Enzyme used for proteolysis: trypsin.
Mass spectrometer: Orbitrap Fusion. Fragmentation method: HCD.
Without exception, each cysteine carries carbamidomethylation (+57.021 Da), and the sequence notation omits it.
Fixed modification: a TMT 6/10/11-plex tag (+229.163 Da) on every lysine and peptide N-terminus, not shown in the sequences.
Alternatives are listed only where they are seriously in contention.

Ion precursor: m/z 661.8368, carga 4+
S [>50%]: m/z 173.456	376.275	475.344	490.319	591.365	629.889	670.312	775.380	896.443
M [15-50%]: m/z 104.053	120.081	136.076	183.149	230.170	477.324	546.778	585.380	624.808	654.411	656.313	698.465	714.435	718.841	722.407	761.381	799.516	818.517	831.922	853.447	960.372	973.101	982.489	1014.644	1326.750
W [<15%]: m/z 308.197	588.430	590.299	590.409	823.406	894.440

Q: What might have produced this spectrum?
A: RIDDFSESCPLLEMMTNK
How sure: confident, 99%
Could also be: none found

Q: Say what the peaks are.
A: 104.05 -> imm(M), 120.08 -> imm(F), 230.17 -> cleaved tag, 376.28 -> y1, 490.32 -> y2, 546.78 -> b7 2+, 590.30 -> b8 2+, 591.37 -> y3, 670.31 -> b9 2+, 718.84 -> b10 2+, 722.41 -> y4, 775.38 -> b11 2+, 823.41 -> b12-NH3 2+, 831.92 -> b12 2+, 853.45 -> y5, 896.44 -> b13 2+, 982.49 -> y6

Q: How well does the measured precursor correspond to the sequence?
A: We calculate m/z 661.8351, so the error is +2.6 ppm.

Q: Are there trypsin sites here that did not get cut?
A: n = 1; after R1.

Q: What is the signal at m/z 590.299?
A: m/z 590.299 is b8 2+: the first 8 residues (RIDDFSES), charge 2+.